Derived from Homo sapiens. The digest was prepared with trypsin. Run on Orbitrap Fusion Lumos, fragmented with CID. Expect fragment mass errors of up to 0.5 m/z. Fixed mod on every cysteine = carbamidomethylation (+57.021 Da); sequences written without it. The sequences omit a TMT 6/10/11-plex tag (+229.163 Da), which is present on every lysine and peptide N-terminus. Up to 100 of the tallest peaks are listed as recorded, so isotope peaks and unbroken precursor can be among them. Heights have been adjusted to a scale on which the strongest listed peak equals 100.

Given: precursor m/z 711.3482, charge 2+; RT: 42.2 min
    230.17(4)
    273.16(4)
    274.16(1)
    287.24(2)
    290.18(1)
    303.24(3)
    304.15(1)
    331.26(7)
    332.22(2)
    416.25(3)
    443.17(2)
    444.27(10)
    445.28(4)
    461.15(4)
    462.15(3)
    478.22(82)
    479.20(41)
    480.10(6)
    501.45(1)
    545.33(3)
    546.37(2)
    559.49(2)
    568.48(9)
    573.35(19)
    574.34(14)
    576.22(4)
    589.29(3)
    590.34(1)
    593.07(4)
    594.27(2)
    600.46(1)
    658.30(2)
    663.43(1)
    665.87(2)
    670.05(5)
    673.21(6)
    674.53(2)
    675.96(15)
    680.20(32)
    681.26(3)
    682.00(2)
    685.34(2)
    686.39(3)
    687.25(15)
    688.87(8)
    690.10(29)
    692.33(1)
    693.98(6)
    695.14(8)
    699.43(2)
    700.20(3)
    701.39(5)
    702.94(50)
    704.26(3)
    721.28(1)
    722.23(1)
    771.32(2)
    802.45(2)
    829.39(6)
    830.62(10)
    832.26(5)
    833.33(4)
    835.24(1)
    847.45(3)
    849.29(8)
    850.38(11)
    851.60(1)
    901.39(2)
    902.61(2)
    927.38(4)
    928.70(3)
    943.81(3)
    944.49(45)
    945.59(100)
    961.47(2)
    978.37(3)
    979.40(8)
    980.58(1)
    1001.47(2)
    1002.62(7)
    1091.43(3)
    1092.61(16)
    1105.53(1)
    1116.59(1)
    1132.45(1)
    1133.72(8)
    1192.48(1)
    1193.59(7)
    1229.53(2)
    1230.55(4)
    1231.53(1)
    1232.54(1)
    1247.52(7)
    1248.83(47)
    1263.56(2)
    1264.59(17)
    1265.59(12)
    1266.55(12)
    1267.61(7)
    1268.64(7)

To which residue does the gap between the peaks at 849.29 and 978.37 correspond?
Gap of 129.08 observed, consistent with residue mass 129.04 for glutamate (E).

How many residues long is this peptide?
10 amino acid residues.

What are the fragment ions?
290.18 y2 +DR, 478.22 y4 +GM, 849.29 y7 +QQD, 978.37 y8 +E, 1091.43 y9 +L, 331.26 b1 +T, 444.27 b2 +L, 573.35 b3 +E, 701.39 b4 +Q, 829.39 b5 +Q, 944.49 b6 +D, 1001.47 b7 +G, 1247.52 b9 +MD, 273.16 y2-NH3, 461.15 y4-NH3, 576.22 y5-NH3, 704.26 y6-NH3, 832.26 y7-NH3, 961.47 y8-NH3, 927.38 b6-NH3, 1229.53 b9-H2O, 1230.55 b9-NH3, 303.24 a1, 545.33 a3, 445.28 b2 M+1, 1231.53 b9-NH3 M+1

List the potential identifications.
- TLEQQDGMDR | 99%

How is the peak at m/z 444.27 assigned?
m/z 444.27 is labelled b2, which refers to the first 2 residues (TL), charge 1+.

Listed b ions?
b1, b2, b3, b4, b5, b6, b7 and b9.

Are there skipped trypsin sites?
No.